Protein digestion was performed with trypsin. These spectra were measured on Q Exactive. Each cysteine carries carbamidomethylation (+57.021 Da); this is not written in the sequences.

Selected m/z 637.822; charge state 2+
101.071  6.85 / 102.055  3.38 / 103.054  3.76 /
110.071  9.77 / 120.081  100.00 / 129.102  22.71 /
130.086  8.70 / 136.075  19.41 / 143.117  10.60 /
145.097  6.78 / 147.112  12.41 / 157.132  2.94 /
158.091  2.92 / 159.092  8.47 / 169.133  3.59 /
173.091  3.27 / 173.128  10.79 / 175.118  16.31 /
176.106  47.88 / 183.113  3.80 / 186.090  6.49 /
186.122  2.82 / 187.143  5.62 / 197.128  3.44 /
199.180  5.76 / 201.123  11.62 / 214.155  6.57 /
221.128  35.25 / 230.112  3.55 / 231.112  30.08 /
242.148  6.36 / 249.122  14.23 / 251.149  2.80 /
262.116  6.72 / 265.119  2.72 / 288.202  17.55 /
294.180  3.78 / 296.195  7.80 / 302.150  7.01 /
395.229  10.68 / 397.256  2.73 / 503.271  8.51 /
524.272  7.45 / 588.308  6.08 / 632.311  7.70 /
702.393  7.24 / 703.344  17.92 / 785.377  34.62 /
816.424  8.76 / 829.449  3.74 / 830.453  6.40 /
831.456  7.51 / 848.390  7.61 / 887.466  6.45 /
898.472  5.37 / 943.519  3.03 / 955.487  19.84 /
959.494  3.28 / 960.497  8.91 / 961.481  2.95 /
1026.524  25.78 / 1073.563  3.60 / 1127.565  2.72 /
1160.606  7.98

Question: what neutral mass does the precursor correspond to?
The m/z less the proton mass (1.00728), all multiplied by 2, is 1273.629 Da.

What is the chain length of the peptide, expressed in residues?
A total of 11 residues.

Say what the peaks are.
- 102.055: Imm-E
- 120.081: Imm-F
- 129.102: y1-H2O
- 130.086: y1-NH3
- 145.097: TA-CO internal
- 147.112: y1
- 173.091: TA internal
- 221.128: a2
- 230.112: TAG internal
- 231.112: b2-H2O
- 242.148: AGI internal
- 249.122: b2
- 262.116: FN internal
- 294.180: y2
- 302.150: b3-H2O
- 395.229: y3
- 524.272: y4
- 785.377: y6
- 898.472: y7
- 955.487: y8
- 1026.524: y9
- 1127.565: y10

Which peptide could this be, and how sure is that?
FTAGIFNETFK, 99%

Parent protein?
Alpha-1,3/1,6-mannosyltransferase ALG2 (MEDL_6195, A0A8S3Q3J8), residues 166 to 176; the same sequence is also encoded elsewhere (other genes: 1).